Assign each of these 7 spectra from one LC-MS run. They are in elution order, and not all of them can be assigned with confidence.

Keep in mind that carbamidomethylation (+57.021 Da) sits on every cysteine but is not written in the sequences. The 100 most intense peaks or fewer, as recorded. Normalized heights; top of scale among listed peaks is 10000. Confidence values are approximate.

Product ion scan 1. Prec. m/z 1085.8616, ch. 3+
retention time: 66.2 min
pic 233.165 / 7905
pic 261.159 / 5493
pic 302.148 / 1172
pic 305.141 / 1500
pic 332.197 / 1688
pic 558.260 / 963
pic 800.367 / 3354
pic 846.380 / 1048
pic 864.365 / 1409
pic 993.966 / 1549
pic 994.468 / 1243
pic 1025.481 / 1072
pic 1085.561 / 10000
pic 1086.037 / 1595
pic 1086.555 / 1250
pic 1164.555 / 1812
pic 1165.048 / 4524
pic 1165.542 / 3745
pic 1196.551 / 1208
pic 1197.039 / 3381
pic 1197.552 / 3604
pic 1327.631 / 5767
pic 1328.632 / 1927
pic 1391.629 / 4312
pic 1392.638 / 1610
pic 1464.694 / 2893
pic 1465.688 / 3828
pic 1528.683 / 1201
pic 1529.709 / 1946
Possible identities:
1) LFATTNTIGLGDTSGLYHGTQQINQGQM[+15.9949]DR isolated at M+2 (90%)
Annotated peaks: 233.17 a2, 261.16 b2, 332.20 b3, 558.26 y5-CH4SO, 800.37 y7-CH4SO, 846.38 y14^2, 864.37 y7, 1025.48 y18^2, 1164.56 y22-CH4SO^2, 1165.05 y22-CH4SO^2 isotope, 1165.54 y22-CH4SO^2 2nd isotope, 1196.55 y22^2, 1327.63 y12-CH4SO, 1328.63 y12-CH4SO isotope, 1391.63 y12, 1392.64 y12 isotope, 1464.69 y13-CH4SO, 1465.69 y13-CH4SO isotope, 1528.68 y13

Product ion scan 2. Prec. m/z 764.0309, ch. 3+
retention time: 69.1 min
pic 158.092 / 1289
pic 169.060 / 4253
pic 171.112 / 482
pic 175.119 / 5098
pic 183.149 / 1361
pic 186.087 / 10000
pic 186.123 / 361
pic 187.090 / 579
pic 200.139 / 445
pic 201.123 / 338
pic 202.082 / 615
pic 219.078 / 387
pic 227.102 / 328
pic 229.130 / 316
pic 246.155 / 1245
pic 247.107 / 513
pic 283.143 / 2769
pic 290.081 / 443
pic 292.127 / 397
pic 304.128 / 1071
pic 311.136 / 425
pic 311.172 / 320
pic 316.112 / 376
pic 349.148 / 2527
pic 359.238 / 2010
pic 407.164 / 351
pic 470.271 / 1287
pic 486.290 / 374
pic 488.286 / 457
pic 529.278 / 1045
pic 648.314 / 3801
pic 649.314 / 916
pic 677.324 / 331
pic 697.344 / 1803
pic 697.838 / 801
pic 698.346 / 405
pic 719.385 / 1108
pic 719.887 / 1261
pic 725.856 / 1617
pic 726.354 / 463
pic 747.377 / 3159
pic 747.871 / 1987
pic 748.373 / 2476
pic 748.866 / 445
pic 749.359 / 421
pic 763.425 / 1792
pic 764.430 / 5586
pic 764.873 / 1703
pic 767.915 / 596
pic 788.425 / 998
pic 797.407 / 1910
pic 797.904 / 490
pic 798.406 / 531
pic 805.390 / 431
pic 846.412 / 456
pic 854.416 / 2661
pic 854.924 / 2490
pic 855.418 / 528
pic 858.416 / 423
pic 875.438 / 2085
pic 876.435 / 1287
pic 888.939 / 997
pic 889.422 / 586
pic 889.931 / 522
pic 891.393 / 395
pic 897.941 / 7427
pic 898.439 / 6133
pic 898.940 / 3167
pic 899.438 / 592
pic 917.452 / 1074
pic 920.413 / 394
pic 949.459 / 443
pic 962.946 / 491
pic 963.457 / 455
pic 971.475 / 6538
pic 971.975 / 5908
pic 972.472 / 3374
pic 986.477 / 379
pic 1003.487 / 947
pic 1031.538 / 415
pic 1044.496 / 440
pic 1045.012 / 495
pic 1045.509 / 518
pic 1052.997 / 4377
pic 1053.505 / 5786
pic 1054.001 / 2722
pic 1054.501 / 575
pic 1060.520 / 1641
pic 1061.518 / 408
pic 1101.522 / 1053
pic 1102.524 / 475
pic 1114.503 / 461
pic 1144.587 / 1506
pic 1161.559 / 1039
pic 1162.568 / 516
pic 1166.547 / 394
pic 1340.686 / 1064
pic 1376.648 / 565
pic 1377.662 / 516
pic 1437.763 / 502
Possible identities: no confident match

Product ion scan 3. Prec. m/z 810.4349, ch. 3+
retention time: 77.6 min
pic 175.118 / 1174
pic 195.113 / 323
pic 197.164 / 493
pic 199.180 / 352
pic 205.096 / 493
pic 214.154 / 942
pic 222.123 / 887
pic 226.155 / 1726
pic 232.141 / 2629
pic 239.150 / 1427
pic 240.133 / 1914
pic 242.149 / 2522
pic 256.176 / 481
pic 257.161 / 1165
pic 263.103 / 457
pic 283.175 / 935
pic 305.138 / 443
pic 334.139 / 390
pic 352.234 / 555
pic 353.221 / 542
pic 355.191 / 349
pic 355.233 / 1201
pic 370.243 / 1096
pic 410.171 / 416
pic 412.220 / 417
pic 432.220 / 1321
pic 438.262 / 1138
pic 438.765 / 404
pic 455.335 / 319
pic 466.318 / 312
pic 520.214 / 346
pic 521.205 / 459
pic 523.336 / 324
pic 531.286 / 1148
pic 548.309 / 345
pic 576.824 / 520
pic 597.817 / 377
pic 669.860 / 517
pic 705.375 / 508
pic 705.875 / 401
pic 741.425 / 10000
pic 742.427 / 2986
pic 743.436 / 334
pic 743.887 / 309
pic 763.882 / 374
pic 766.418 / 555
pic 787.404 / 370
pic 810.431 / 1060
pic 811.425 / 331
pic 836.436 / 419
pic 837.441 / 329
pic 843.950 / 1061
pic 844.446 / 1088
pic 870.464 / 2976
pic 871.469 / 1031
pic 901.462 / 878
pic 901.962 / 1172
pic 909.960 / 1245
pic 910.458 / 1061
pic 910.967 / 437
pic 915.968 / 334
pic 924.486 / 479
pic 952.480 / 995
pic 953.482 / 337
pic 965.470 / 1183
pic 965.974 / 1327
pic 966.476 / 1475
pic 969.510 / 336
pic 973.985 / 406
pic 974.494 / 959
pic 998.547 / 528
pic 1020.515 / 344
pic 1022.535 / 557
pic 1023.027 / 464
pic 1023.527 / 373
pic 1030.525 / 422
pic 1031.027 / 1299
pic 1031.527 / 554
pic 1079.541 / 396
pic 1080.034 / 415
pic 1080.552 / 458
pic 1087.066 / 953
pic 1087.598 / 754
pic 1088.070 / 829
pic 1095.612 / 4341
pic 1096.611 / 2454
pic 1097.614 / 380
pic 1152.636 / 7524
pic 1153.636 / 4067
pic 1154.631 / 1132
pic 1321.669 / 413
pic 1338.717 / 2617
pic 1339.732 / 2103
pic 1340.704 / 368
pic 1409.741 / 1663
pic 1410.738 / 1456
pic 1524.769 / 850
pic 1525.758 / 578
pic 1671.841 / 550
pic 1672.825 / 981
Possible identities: unassigned

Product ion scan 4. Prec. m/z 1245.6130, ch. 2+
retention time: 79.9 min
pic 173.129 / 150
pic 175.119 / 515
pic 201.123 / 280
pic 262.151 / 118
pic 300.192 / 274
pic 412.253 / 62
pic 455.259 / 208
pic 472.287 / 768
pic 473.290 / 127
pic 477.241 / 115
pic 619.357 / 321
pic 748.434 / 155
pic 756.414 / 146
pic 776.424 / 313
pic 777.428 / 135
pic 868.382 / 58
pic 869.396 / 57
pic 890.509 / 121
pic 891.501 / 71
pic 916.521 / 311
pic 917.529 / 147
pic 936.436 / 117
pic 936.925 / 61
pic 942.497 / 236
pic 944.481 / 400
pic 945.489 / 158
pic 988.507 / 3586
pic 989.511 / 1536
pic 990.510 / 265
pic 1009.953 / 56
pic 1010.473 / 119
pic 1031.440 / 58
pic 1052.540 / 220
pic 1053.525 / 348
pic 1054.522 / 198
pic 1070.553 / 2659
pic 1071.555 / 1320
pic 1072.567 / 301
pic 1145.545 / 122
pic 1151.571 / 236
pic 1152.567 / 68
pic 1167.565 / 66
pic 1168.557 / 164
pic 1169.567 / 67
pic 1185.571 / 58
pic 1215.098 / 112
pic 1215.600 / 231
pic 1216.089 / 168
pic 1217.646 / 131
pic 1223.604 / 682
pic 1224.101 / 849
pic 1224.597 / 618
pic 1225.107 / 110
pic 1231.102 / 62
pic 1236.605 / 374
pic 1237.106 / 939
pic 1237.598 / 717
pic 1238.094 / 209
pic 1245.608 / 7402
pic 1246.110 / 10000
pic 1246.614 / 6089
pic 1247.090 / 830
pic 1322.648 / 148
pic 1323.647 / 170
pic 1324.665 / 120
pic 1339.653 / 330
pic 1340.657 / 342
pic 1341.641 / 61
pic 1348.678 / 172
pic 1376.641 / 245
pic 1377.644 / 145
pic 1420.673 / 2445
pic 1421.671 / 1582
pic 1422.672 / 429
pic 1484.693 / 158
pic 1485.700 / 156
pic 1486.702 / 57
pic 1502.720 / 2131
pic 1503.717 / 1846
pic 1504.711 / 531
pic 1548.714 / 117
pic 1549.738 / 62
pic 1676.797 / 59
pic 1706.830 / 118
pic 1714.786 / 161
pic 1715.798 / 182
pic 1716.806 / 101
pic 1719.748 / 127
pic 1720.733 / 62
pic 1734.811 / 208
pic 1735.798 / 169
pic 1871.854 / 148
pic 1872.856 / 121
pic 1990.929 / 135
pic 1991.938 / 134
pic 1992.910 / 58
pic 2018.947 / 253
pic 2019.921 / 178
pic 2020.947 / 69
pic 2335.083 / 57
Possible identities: unidentified

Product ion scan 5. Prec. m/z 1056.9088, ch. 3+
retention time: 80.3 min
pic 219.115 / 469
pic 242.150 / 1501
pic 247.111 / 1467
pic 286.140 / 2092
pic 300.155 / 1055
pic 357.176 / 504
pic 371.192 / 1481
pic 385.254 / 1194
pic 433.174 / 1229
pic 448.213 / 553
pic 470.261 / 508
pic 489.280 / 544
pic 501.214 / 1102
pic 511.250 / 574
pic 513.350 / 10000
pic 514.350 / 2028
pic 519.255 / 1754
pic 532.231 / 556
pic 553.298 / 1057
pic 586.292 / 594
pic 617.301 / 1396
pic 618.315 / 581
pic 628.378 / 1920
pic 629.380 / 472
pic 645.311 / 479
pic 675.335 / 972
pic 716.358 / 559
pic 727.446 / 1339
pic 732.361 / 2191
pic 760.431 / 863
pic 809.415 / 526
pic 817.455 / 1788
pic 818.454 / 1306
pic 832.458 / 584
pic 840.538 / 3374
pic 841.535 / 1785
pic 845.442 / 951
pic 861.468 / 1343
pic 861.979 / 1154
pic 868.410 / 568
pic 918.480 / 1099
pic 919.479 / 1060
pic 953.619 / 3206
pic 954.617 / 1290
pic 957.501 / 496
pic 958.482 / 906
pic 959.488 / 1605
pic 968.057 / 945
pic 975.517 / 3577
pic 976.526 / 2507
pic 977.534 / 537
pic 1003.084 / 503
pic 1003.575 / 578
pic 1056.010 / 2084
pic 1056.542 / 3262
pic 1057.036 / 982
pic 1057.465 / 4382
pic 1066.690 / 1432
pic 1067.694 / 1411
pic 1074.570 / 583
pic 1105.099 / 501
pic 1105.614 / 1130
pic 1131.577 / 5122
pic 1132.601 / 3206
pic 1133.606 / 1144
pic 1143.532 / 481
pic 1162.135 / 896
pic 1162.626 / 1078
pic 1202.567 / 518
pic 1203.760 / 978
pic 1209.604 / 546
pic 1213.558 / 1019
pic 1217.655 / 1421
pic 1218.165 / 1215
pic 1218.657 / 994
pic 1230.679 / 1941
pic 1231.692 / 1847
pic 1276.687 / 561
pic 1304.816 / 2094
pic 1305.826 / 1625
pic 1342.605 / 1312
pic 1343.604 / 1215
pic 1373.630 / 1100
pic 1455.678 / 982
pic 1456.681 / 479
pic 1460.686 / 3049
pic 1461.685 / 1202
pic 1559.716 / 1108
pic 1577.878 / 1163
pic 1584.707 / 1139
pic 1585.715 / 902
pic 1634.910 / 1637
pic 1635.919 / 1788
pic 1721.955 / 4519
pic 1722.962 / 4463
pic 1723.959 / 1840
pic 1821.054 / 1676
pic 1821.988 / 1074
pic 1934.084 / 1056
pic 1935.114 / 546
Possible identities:
1) ALGEVM[+15.9949]VQNGFALVSGGTDTHLILVDLRPK isolated at M+2 (98%)
Annotated peaks: 242.15 b3, 286.14 internal GEV, 300.16 internal LGE, 371.19 b4, 433.17 internal GEVM[+15.9949], 470.26 b5, 513.35 y4, 514.35 y4 isotope, 553.30 b6-CH4SO, 617.30 b6, 628.38 y5, 629.38 y5 isotope, 716.36 b7, 727.45 y6, 840.54 y7, 841.54 y7 isotope, 861.47 y16^2, 953.62 y8, 954.62 y8 isotope, 958.48 b9, 959.49 b9 isotope, 1003.08 y19^2, 1066.69 y9, 1067.69 y9 isotope, 1105.10 y21^2, 1162.14 y22^2, 1162.63 y22^2 isotope, 1203.76 y10, 1217.66 y23-NH3^2, 1218.17 y23-NH3^2 isotope, 1218.66 y23-NH3^2 2nd isotope, 1304.82 y11, 1305.83 y11 isotope, 1577.88 y14, 1634.91 y15, 1635.92 y15 isotope, 1721.96 y16, 1722.96 y16 isotope, 1723.96 y16 2nd isotope, 1821.05 y17, 1934.08 y18

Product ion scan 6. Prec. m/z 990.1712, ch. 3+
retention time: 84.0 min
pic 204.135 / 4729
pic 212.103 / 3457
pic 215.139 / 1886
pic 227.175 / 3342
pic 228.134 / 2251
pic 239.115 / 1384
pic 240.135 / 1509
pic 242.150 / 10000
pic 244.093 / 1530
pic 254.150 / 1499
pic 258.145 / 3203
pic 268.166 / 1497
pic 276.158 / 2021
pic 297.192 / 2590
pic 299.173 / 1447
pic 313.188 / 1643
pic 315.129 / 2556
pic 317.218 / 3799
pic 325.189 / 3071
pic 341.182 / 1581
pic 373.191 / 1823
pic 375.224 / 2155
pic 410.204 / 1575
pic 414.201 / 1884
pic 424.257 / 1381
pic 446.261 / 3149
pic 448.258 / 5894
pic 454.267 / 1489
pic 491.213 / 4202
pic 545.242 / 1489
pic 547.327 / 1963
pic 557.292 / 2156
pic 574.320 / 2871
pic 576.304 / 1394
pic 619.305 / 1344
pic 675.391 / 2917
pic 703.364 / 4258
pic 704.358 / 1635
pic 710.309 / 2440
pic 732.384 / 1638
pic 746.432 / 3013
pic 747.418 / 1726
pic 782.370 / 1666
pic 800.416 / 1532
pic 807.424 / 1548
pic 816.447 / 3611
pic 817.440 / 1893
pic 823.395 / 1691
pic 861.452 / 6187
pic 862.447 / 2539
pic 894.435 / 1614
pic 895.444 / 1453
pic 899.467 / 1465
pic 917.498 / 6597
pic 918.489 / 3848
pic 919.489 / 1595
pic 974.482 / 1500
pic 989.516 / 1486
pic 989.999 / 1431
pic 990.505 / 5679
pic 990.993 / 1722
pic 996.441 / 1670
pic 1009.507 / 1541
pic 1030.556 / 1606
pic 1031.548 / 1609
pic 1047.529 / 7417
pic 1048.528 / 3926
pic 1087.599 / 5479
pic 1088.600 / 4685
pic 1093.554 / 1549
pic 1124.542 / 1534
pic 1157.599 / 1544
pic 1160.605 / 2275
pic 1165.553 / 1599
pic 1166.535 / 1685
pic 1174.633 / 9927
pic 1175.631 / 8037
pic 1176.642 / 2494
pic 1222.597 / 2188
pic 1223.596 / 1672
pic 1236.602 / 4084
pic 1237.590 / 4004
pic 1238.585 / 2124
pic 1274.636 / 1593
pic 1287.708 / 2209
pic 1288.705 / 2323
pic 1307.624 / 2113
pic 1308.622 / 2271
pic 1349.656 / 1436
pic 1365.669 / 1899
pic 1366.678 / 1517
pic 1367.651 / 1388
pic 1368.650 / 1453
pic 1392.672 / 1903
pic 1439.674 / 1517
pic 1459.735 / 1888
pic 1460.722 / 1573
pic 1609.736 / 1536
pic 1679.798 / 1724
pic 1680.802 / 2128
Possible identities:
1) AGLMANDLITHLDN[+0.9840]EAISGLTLEQAVEK isolated at M+1 (80%)
2) AGLMAN[+0.9840]DLITHLDNEAISGLTLEQAVEK isolated at M+1 (5%)
3) none of these (15%)
Annotated peaks (top candidate): 242.15 b3, 258.15 y2-H2O, 276.16 y2, 299.17 internal QAV, 373.19 b4, 375.22 y3, 414.20 internal ANDL, 446.26 y4, 557.29 y5-NH3, 574.32 y5, 703.36 y6, 816.45 y7, 899.47 b9, 917.50 y8, 1087.60 y10, 1088.60 y10 isotope, 1157.60 y11-NH3, 1174.63 y11, 1175.63 y11 isotope, 1176.64 y11 2nd isotope, 1287.71 y12, 1288.71 y12 isotope, 1609.74 b15, 1680.80 b16

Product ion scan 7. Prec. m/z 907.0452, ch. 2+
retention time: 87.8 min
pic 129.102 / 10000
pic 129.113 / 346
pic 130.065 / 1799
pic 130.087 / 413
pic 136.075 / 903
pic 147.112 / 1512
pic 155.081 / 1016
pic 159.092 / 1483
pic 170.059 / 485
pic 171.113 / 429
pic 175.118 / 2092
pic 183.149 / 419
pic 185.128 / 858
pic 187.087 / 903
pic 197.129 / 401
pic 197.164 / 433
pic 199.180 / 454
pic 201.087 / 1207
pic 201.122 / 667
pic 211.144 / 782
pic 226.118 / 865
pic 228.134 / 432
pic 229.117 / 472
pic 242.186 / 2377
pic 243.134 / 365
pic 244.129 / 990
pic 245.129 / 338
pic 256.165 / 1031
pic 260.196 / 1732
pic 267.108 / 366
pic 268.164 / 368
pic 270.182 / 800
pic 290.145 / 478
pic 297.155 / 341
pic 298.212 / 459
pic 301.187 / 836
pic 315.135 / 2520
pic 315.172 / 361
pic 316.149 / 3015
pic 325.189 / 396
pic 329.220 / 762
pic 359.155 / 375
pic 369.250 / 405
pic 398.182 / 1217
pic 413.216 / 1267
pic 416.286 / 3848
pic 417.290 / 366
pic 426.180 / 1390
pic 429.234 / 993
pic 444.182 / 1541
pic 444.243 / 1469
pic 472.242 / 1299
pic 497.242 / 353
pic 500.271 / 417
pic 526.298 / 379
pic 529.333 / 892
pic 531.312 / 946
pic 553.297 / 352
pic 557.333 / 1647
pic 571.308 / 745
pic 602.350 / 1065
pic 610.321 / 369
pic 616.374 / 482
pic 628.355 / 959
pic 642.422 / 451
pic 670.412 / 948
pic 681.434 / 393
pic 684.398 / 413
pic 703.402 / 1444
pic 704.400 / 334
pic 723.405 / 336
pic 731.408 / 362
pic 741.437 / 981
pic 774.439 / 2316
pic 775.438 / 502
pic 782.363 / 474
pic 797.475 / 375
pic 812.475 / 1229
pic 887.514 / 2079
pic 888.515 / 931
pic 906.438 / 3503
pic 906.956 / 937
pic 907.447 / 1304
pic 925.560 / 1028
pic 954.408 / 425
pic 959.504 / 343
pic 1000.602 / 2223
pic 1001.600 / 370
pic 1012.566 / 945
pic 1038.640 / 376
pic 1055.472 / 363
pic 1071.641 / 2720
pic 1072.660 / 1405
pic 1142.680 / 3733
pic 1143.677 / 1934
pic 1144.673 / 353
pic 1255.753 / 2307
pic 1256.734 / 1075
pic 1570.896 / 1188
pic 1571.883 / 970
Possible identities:
1) LKSDLLAALLATADGVLK isolated at M+1 (99%)
Annotated peaks: 129.10 y1-H2O, 130.09 y1-NH3, 147.11 y1, 226.12 internal ATA-H2O, 242.19 b2, 244.13 internal ATA, 256.17 internal LAA, 260.20 y2, 270.18 internal GVL, 298.21 internal LLA, 316.15 internal SDL, 329.22 b3, 359.16 internal ATAD, 369.25 internal LLAA, 416.29 y4, 417.29 y4 isotope, 429.23 internal SDLL, 444.24 b4, 529.33 a5, 531.31 y5, 557.33 b5, 602.35 y6, 670.41 b6, 703.40 y7, 704.40 y7 isotope, 741.44 b7, 774.44 y8, 775.44 y8 isotope, 812.48 b8, 887.51 y9, 888.52 y9 isotope, 925.56 b9, 1000.60 y10, 1001.60 y10 isotope, 1038.64 b10, 1071.64 y11, 1142.68 y12, 1143.68 y12 isotope, 1144.67 y12 2nd isotope, 1255.75 y13, 1570.90 y16

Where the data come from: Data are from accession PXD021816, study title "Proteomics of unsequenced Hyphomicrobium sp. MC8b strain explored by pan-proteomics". The sample under study is from Hyphomicrobium sp. MC8b. The proteins had been digested by trypsin. Recorded on Q Exactive HF.